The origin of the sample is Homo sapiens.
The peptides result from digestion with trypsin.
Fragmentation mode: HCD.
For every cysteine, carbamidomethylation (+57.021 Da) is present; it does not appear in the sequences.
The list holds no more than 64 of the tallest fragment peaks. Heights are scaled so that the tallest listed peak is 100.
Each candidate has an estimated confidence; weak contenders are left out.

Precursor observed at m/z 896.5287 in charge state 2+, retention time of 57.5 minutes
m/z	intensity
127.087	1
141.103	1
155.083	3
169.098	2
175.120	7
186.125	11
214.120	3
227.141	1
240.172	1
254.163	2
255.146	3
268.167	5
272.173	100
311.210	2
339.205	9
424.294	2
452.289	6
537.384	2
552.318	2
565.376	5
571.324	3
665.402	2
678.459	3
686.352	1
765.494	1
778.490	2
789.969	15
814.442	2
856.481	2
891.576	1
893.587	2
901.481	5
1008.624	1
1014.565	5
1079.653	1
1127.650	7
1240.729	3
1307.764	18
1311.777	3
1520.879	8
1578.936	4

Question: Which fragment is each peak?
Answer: 175.12 y1 +R, 272.17 y2 +P, 571.32 y5 +ALD, 686.35 y6 +D, 814.44 y7 +K, 901.48 y8 +S, 1014.57 y9 +L, 1127.65 y10 +L, 1240.73 y11 +I, 1311.78 y12 +A, 1578.94 y15 +PGL, 789.97 y15^2+, 214.12 b2 +NV, 552.32 b6, 665.40 b7 +I, 778.49 b8 +L, 891.58 b9 +L, 1520.88 b15, 254.16 y2-H2O, 255.15 y2-NH3, 186.13 a2, 127.09 int PG-CO, 155.08 int PG, 268.17 int PGL, 339.21 int PGLA, 452.29 int PGLAI, 565.38 int PGLAIL

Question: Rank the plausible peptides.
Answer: NVPGLAILLSKDALDPR
Conf.: confident, 99%